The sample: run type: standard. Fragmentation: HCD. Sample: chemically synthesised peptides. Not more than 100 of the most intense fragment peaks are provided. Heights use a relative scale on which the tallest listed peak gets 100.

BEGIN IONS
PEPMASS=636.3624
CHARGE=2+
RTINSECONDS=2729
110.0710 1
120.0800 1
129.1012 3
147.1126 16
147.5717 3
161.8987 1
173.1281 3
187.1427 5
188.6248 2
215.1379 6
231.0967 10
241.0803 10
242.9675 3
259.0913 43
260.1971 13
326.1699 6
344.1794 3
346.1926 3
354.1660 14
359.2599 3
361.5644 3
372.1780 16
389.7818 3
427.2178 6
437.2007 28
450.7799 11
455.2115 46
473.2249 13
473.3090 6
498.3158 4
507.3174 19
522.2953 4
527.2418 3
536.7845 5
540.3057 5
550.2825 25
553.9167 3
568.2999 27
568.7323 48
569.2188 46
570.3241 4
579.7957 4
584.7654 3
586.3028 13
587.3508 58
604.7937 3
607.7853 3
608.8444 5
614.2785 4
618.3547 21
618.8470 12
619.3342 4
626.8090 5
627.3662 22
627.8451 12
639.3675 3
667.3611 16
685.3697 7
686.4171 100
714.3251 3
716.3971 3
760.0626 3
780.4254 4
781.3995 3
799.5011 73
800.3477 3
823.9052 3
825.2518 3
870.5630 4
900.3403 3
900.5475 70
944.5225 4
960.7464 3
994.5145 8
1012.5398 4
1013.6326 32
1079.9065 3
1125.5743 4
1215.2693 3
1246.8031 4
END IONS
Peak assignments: 129.1012 y1-H2O | 147.1126 y1 | 187.1427 int(LT-CO) | 215.1379 int(LT) | 231.0967 a2 | 241.0803 b2-H2O | 259.0913 b2 | 260.1971 y2 | 344.1794 a3 | 354.1660 b3-H2O | 359.2599 y3 | 372.1780 b3 | 450.7799 y8(2+) | 455.2115 b4-H2O | 473.2249 b4 | 473.3090 y4 | 498.3158 y9-H2O(2+) | 507.3174 y9(2+) | 568.2999 b5-H2O | 570.3241 y5-NH3 | 586.3028 b5 | 587.3508 y5 | 627.3662 parent-H2O(2+) | 627.8451 parent-NH3(2+) | 667.3611 b6-H2O | 685.3697 b6 | 686.4171 y6 | 781.3995 b7-H2O | 799.5011 y7 | 900.5475 y8 | 994.5145 b9-H2O | 1012.5398 b9 | 1013.6326 y9
Matches:
1. EELTLVNNVLK: 99%
Modifications: none; Elemental formula: C56H98N14O19; Precursor error: -2.4 ppm; Bond coverage: 9 of 10